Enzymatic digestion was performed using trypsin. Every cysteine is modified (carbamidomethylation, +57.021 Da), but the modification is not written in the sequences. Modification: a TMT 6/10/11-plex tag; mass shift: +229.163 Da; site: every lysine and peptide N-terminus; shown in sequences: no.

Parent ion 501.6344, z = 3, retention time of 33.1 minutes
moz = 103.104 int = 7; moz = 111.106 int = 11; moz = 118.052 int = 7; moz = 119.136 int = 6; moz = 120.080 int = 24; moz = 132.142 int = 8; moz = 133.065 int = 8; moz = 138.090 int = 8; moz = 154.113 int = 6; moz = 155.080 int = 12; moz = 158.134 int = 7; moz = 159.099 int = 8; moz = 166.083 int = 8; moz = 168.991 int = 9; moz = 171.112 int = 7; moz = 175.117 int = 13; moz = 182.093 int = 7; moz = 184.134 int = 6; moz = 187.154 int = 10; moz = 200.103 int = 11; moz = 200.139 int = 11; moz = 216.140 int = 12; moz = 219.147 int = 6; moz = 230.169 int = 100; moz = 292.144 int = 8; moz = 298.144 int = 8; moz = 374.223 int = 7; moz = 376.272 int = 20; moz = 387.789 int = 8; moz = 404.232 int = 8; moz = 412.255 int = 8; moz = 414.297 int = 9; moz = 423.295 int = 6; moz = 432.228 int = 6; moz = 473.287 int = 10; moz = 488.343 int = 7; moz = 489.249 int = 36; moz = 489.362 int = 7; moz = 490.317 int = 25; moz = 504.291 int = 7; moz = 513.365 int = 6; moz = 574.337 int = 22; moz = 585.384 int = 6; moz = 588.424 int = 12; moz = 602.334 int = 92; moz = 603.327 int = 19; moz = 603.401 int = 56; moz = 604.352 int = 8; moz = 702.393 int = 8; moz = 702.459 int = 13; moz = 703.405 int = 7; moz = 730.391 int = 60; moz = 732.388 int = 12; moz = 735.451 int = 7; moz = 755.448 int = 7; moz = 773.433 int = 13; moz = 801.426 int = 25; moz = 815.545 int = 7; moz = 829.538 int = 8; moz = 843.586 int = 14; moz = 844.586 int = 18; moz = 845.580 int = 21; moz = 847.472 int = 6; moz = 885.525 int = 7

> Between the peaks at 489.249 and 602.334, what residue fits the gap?
A difference of 113.085 is observed; it matches leucine or isoleucine (L/I), residue mass 113.084.

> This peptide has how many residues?
10 residues.

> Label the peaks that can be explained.
376.27: y1 +K | 490.32: y2 +N | 603.40: y3 +I | 432.23: b2 +DS | 489.25: b3 +G | 602.33: b4 +I | 730.39: b5 +Q | 801.43: b6 +A | 473.29: y2-NH3 | 404.23: a2 | 574.34: a4 | 702.39: a5 | 773.43: a6 | 412.26: internal IQAV | 230.17: intact tag

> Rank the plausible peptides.
DSGIQAVINK
Posterior probability: 99%

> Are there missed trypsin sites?
None were missed.